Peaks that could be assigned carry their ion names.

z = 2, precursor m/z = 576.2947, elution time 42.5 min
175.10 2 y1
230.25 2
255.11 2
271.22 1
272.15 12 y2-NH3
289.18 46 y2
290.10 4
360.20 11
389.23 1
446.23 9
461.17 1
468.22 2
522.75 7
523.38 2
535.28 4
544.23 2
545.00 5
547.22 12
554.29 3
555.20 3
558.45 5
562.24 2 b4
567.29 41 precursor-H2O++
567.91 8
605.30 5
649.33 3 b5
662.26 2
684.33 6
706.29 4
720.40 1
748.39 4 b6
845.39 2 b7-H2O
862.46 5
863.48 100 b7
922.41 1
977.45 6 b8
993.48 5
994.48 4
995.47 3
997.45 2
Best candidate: (+229.16)-GSSTSVDNR
Est. probability: 99%
PTMs: a TMT 6/10/11-plex tag on the N-terminus | Theoretical neutral mass: 1150.5781 Da | Cleavages seen: 5 of 8 | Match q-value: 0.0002 | From protein: Ubiquitin carboxyl-terminal hydrolase 47 (Usp47, A0A8I6A571) | Protein positions: 936-944 | Precursor neutral mass: 1150.575 Da | Order not fixed by the main ion series: G1-T4

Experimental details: The sample derives from Rattus norvegicus. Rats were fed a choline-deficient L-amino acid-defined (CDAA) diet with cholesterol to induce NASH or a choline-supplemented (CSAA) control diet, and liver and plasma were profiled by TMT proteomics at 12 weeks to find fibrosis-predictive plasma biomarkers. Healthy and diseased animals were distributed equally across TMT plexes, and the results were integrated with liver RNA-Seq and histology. Sample conditions: strain: Han Wistar (RjHan:WI); time: 12 weeks on diet; diet: CDAA and CSAA animals mixed in one TMT plex. Digestion of the proteins employed trypsin. Instrument: Orbitrap Fusion Lumos; fragmentation: CID. Fragment tolerance: 0.5 m/z.